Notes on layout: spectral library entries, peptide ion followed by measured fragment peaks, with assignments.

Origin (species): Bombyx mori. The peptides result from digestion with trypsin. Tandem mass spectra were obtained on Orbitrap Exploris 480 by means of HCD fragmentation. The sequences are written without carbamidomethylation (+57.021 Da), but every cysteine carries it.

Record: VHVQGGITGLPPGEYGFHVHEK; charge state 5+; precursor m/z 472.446
166.062	17	?
169.098	17	?
171.114	9	?
173.129	13	?
175.120	30	?
183.114	10	?
183.150	12	?
186.125	13	?
187.145	31	?
199.181	24	?
201.123	23	?
207.113	24	y3 2+
209.140	15	a2
215.140	14	?
220.109	13	?
227.177	10	?
228.136	13	int GGI
229.119	13	?
235.118	11	?
235.145	15	?
237.135	81	b2
244.094	9	?
254.152	10	?
258.147	16	y2-H2O
260.197	40	?
266.189	11	?
267.110	14	?
267.146	13	?
272.170	15	?
276.157	14	y2
283.142	14	?
284.124	34	int PGE
316.165	14	y5-H2O 2+
325.178	10	y5 2+
329.076	17	?
333.194	20	?
336.205	26	b3
381.180	10	int PPGE
387.719	16	b8-H2O 2+
388.216	17	b8-NH3 2+
413.215	47	y3
416.231	9	b9-H2O 2+
416.728	10	?
420.225	9	?
420.606	9	?
455.270	52	?
456.252	68	?
464.730	10	?
466.231	16	y12 3+
466.559	11	?
466.899	14	?
474.285	17	?
475.229	26	?
479.239	12	?
480.757	9	?
508.754	19	y8 2+
509.263	24	?
512.283	23	y4
550.306	17	?
561.279	15	b6-NH3
561.769	11	?
578.304	100	b6
588.321	12	?
601.787	12	y10 2+
602.292	20	?
635.304	10	?
641.808	13	y11-NH3 2+
649.338	25	y5
650.316	39	y11 2+
650.812	69	?
663.316	18	?
691.389	20	b7
692.402	11	?
698.837	32	y12 2+
699.337	68	?
710.316	11	?
717.368	11	?
718.371	34	?
732.302	13	?
733.392	13	?
735.344	9	?
770.891	15	?
790.361	10	?
796.412	9	y6
823.401	17	?
831.456	20	b9-H2O
832.443	15	b9-NH3
833.435	11	?
849.459	33	b9
853.429	23	y7
854.442	14	?
886.403	9	?
984.468	13	?
986.486	10	?
1016.504	16	y8
1017.509	20	y8 13C
1202.569	9	y10
1203.559	12	?
1300.645	11	?
1479.803	9	?
Confidence in the match: very strong